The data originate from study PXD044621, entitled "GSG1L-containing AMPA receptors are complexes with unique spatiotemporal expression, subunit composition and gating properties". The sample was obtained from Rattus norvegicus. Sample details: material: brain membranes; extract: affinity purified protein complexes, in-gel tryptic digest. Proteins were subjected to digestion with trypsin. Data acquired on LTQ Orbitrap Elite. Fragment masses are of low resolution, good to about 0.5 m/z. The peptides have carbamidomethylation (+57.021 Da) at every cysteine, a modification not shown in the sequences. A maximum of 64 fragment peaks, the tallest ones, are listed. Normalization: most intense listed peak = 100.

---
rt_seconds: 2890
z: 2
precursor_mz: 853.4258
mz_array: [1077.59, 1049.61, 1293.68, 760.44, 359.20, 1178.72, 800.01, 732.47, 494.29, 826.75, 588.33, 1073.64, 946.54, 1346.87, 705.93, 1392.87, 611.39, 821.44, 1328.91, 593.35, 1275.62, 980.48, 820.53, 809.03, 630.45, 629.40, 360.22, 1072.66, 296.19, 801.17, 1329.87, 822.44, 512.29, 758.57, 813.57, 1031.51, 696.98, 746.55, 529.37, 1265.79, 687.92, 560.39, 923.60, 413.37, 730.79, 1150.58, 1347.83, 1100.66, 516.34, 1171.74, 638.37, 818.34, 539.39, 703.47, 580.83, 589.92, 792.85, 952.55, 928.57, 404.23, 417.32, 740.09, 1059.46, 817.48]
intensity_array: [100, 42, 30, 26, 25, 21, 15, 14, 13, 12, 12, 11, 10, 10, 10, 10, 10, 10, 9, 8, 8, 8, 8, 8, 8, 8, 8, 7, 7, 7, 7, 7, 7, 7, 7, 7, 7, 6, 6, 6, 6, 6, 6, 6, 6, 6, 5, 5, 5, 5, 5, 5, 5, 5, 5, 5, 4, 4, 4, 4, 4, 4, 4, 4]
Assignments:
b3-H2O: 296.19
y3: 404.23
b4: 413.37
y10^2+: 539.39
y5: 588.33
y11^2+: 589.92
b6-H2O: 611.39
b6: 629.40
y13^2+: 696.98
y6: 703.47
y14^2+: 746.55
y7: 760.44
y8: 923.60
b9-H2O: 928.57
b9: 946.54
y9: 980.48
y10: 1077.59
b11-H2O: 1100.66
b12-H2O: 1171.74
y11: 1178.72
y12-H2O: 1275.62
y12: 1293.68
y13: 1392.87
Potential peptides:
1. LTVVDTPGYGDAINS(+27.99)R (probable)
Molecular formula: C73H116N20O27; Monoisotopic mass: 1704.8319 Da; Error: +3.0 ppm; Explained intensity: 47%; Backbone bonds with an ion: 11 of 15; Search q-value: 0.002; Measured neutral mass: 1704.837 Da